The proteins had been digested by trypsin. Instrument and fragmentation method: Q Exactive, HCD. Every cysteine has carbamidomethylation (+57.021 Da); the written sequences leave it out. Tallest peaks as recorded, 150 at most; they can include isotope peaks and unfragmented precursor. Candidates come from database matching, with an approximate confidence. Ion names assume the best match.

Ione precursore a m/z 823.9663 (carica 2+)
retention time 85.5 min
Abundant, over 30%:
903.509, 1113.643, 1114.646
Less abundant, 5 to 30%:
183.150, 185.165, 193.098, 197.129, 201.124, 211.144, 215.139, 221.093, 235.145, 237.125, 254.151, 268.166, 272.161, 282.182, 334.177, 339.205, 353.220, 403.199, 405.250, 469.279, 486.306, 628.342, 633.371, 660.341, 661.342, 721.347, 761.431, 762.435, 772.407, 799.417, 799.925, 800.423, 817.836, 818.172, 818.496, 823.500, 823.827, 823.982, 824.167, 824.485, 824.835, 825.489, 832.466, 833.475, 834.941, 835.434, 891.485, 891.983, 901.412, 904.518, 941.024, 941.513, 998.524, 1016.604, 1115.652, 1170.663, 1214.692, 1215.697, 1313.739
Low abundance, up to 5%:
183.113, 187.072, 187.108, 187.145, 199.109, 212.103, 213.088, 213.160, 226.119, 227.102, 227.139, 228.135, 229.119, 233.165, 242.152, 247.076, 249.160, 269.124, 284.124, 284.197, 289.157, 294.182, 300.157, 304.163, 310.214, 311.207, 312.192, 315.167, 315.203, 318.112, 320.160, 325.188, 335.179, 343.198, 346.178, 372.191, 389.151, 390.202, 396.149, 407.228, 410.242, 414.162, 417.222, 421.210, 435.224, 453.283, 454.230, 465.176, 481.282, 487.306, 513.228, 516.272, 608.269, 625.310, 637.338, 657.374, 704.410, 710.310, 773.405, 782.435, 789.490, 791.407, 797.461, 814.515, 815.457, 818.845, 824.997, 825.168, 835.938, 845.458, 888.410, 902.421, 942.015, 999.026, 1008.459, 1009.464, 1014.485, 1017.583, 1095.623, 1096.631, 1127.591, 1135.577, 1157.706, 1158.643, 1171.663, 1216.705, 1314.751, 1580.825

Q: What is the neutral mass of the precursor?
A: The neutral mass is 1645.918 Da, from (m/z − 1.00728) × 2.

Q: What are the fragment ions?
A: y4 (486.306), y5 (633.371), y6 (704.410), y7 (761.431), y8 (832.466), y9 (903.509), y10 (1016.604), y11 (1113.643), y12 (1214.692), y13 (1313.739), y13++ (657.374), b3 (334.177), b8 (815.457), y4-NH3 (469.279), y11-H2O (1095.623), b8-H2O (797.461), int. PLA (282.182), int. TPL-H2O (294.182), int. TPL (312.192), int. GYV (320.160), int. PLAA (353.220), int. PLAAG (410.242), int. GYVT (421.210), b3 iso1 (335.179), y4 iso1 (487.306), y7 iso1 (762.435), y8 iso1 (833.475), y9 iso1 (904.518), y11-H2O iso1 (1096.631), y11 iso1 (1114.646), y11 iso2 (1115.652), y12 iso1 (1215.697), y12 iso2 (1216.705), y13 iso1 (1314.751)

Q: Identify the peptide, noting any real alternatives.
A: LGYVTPLAAGAFPLTR - 0.99

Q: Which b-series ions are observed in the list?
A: b3 and b8.

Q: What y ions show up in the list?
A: y4, y5, y6, y7, y8, y9, y10, y11, y12 and y13.